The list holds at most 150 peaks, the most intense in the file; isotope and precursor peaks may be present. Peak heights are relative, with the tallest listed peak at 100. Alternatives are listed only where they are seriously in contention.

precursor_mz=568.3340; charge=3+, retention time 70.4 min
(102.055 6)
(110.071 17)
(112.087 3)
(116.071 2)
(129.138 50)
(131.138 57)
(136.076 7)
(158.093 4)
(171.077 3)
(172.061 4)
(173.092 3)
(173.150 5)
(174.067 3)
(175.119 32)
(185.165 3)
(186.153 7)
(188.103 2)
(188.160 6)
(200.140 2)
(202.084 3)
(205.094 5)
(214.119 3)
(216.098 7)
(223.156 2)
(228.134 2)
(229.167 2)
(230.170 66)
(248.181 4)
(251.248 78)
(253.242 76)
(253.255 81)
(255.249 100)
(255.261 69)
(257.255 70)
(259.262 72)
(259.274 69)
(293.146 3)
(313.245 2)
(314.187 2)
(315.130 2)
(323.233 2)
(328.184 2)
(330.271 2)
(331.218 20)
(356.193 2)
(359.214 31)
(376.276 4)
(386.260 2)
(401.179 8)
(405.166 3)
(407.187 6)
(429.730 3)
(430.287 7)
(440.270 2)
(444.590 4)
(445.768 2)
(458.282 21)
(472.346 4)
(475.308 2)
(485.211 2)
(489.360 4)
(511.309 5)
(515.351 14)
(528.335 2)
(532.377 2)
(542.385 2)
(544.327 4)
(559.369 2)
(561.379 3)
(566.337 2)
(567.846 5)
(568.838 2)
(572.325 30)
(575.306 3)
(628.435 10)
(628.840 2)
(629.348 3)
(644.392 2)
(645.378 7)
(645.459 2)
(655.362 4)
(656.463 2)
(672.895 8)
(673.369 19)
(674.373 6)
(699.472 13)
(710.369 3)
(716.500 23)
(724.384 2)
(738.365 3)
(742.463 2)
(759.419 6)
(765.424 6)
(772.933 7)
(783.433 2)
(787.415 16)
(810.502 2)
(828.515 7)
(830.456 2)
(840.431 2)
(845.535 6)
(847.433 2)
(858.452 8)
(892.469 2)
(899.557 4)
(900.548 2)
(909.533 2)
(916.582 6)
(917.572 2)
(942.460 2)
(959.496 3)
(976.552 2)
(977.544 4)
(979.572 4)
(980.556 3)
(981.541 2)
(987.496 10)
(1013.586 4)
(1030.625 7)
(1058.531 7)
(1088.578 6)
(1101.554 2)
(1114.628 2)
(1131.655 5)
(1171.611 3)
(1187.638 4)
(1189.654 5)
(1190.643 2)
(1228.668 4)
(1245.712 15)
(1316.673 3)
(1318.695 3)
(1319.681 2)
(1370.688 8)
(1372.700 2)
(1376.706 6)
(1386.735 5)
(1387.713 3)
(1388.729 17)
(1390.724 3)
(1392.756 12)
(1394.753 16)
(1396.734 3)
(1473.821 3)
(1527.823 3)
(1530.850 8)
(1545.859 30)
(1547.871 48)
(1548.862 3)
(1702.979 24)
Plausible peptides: {"[+229.1629]-EVNTNAEALK[+229.1629]R": "99%"}
Formula: C67[13C]8H129N19[15N]2O23
Calculated monoisotopic mass: 1701.9779 Da
Mass error: +1.3 ppm
Intensity explained: 36%
Backbone bonds with an ion: 10 of 10
Measured neutral mass: 1701.980 Da
Order not fixed by the main ion series: none
What each peak is: immonium E at 102.055; immonium R-17 at 112.087; tag reporter at 129.138; tag reporter at 131.138; y1-17 at 158.093; y1 at 175.119; cleaved tag at 230.170; NAE internal at 315.130; y3^2 at 323.233; a1 at 331.218; b1 at 359.214; NTNA internal at 401.179; a2 at 430.287; b2-18 at 440.270; b2 at 458.282; y2-17 at 515.351; y2 at 532.377; ALK[+229.1629] internal at 542.385; a3 at 544.327; y8^2 at 566.337; b3 at 572.325; y3-17 at 628.435; a4 at 645.378; y3 at 645.459; b4-18 at 655.362; y10^2 at 672.895; b4 at 673.369; b4 13C at 674.373; y4-17 at 699.472; y4 at 716.500; a5 at 759.419; b5 at 787.415; y5-17 at 828.515; a6 at 830.456; y5 at 845.535; b6 at 858.452; y6-17 at 899.557; y6 at 916.582; a7 at 959.496; b7 at 987.496; y7-17 at 1013.586; y7 at 1030.625; b8 at 1058.531; b9 at 1171.611; y9 at 1245.712; prec at 1702.979

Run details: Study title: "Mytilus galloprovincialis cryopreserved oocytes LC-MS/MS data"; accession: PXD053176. Source organism: Mytilus galloprovincialis. Sample details: material: oocytes; multiplexed conditions: seawater control, DMSO 1.5 M, ethylene glycol 1.5 M, each cryoprotectant with flash freezing or monitored slow freezing; fraction: 4. Proteolysis was carried out with trypsin. Acquisition instrument: LTQ Orbitrap Elite.